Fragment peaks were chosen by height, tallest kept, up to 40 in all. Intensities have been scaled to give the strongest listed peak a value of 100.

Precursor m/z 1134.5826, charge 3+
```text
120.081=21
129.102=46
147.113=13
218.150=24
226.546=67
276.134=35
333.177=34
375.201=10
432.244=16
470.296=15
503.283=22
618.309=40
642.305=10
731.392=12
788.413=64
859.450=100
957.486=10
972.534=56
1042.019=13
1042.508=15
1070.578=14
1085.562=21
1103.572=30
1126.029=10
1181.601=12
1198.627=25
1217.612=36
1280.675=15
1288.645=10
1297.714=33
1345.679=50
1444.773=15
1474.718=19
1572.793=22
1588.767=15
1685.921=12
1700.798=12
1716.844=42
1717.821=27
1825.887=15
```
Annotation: 147.113 [y1 +K], 218.150 [y2 +A], 333.177 [y3 +D], 432.244 [y4 +V], 503.283 [y5 +A], 618.309 [y6 +D], 731.392 [y7 +I], 788.413 [y8 +G], 859.450 [y9 +A], 972.534 [y10 +I], 1103.572 [y11 +M], 1217.612 [y12 +N], 1288.645 [y13 +A], 1345.679 [y14 +G], 1474.718 [y15 +E], 1588.767 [y16 +N], 1716.844 [y18 +GA], 470.296 [b4], 957.486 [b9], 1085.562 [b10 +Q], 1198.627 [b11 +L], 1297.714 [b12 +V], 1444.773 [b13 +F], 1685.921 [b15 +QI], 129.102 [y1-H2O], 1181.601 [b11-NH3], 1280.675 [b12-NH3], 276.134 [int FQ], 375.201 [int VFQ], 120.081 [imm. F]
Call: VEKINTTGNQLVFQIGANEGANMIAGIDAVDAK (prob. 99%)
Matched intensity: 81%; Bond coverage: 23 of 32; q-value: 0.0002; Protein: Flagellin (Ferpe_1852, H9UEF9); Residues: 250-282; Observed mass: 3400.726 Da; Order taken from the database: V1-I4, N5-N9, Q14-I15, G16-A17

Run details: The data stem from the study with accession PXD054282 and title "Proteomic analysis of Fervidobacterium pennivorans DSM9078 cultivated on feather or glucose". The sample is from Fervidobacterium pennivorans DSM 9078. Sample conditions: strain: DSM 9078; genome: CP003260. The proteins were cleaved with trypsin. Spectra from Orbitrap Exploris 480.